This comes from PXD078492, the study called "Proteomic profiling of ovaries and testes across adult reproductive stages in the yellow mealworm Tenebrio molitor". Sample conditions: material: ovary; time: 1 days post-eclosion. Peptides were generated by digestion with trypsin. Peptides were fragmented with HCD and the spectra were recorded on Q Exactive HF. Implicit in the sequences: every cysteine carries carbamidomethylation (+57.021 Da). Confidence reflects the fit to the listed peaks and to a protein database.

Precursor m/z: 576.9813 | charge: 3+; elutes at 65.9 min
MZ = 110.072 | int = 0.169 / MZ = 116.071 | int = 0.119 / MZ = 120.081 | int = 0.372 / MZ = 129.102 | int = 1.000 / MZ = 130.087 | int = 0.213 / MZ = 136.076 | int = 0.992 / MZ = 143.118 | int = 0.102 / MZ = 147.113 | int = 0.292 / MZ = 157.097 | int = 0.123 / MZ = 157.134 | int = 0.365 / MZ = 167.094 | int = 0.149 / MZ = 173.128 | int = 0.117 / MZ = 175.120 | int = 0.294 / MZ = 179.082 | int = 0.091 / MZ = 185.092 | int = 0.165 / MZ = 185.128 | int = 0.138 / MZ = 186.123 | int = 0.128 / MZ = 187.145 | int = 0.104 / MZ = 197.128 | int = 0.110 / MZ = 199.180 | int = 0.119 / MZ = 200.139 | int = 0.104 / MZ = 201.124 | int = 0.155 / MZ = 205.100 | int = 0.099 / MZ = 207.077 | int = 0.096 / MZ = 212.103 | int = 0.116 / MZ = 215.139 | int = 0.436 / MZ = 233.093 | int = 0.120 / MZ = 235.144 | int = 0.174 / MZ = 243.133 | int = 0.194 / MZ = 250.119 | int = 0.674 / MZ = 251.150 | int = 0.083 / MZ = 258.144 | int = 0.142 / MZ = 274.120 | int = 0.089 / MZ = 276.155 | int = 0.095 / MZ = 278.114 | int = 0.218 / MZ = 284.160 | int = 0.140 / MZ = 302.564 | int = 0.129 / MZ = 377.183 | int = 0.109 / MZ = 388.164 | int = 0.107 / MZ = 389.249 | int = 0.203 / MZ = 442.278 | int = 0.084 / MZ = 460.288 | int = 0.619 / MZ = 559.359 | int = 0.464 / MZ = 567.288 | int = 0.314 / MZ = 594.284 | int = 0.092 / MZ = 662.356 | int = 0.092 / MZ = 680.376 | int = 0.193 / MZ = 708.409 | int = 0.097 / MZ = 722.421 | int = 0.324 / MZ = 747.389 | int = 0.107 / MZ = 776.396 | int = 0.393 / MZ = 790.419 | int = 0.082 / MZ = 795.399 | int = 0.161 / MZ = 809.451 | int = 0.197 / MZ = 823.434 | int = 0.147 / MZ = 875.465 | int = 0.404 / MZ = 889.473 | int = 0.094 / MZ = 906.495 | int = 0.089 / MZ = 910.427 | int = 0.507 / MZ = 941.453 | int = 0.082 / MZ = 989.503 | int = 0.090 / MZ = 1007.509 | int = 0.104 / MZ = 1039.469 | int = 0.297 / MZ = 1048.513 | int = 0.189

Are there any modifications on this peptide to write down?
No modification to report.

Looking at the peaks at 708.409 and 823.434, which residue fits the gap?
Measured gap 115.025 versus residue mass 115.027: a match to aspartate (D).

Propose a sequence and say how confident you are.
TKHLLDDPSYVATLR
Confidence: confident, 98%

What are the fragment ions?
110.072: Imm-H; 136.076: Imm-Y; 175.120: y1; 186.123: y3-H2O++; 389.249: y3; 442.278: y4-H2O; 460.288: y4; 559.359: y5; 708.409: b6; 722.421: y6; 809.451: y7; 823.434: b7; 889.473: y8-NH3; 906.495: y8; 989.503: b9-H2O; 1007.509: b9
Another precursor seems to contribute: NYVNCLLEK [z=2] - 147.113: y1; 276.155: y2; 278.114: b2; 377.183: b3; 662.356: y5; 776.396: y6; 875.465: y7